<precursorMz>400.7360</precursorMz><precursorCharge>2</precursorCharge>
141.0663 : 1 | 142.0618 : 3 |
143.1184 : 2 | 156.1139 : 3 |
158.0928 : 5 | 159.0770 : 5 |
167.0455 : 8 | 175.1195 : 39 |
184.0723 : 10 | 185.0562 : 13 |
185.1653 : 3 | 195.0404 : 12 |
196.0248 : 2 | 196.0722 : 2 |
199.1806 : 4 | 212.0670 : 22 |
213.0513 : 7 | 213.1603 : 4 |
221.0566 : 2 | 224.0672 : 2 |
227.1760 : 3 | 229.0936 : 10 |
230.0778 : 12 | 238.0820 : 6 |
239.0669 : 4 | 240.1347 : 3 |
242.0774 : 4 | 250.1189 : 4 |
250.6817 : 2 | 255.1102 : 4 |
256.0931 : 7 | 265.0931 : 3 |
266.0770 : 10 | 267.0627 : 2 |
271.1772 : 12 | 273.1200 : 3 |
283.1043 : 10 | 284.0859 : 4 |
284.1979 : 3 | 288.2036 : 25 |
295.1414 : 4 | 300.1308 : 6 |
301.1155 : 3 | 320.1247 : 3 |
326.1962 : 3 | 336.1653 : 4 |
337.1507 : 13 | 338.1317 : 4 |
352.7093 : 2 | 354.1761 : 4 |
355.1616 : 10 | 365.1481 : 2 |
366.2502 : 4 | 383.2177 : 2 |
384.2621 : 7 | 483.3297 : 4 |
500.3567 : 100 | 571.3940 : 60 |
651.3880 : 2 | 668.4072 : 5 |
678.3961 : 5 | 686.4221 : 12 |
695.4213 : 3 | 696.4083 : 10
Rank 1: NN(deam)AVLLR (fairly confident, 85%); alternatively N(deam)NAVLLR (doubtful, 15%)
Mods: deamidation on N2
Elemental formula: C34H61N11O11
Mass error: +2.8 ppm
Bond coverage: 5 of 6
Neutral mass: 799.457 Da
Order not fixed by the main ion series: V4-L5
Fragment assignments for the first candidate: y1-NH3 (158.0928), y1 (175.1195), int(VL-CO) (185.1653), int(LL-CO) (199.1806), b2-H2O (212.0670), b2-NH3 (213.0513), int(VL) (213.1603), int(LL) (227.1760), b2 (230.0778), y4^2 (250.6817), y2-NH3 (271.1772), a3 (273.1200), b3-H2O (283.1043), b3-NH3 (284.0859), int(AVL) (284.1979), y2 (288.2036), b3 (301.1155), y3-NH3 (384.2621), y4-NH3 (483.3297), y4 (500.3567), y5 (571.3940), y6 (686.4221)

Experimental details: Species: Homo sapiens. Protease for the digest: trypsin. Dissociation method: HCD.